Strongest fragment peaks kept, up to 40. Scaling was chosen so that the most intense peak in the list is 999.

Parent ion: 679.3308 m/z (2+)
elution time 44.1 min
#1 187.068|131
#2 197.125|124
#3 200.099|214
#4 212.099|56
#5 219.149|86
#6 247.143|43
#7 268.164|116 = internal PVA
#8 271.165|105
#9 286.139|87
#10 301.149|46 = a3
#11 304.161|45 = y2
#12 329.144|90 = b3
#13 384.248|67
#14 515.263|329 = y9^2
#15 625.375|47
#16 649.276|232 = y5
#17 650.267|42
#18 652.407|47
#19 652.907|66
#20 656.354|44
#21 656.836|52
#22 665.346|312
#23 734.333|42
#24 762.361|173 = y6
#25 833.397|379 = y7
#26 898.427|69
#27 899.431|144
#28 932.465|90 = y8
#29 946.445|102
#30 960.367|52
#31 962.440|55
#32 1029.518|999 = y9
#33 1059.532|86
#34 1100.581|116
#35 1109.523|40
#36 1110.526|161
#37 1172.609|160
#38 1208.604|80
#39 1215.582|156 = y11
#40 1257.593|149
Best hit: (+43.01)-VGEPVALSEEER
Certainty: 0.99
Share of listed intensity explained: 49% | Cleavages seen: 7 of 11 | Protein match: Splicing factor 3B subunit 2 (SF3B2, Q13435) | Location: 135-146 | Taxon: Homo sapiens | Observed mass: 1356.647 Da | Stretches of unproven order: G2-E3, S8-E10, E11-R12

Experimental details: The biological material was derived from Homo sapiens. Sample details: strain: BT-474; material: cultured breast cancer cells; extract: full proteome, hydrophilic strong anion exchange fractionation; fraction: 16. The proteins were cleaved with trypsin. Which fragmentation method? HCD.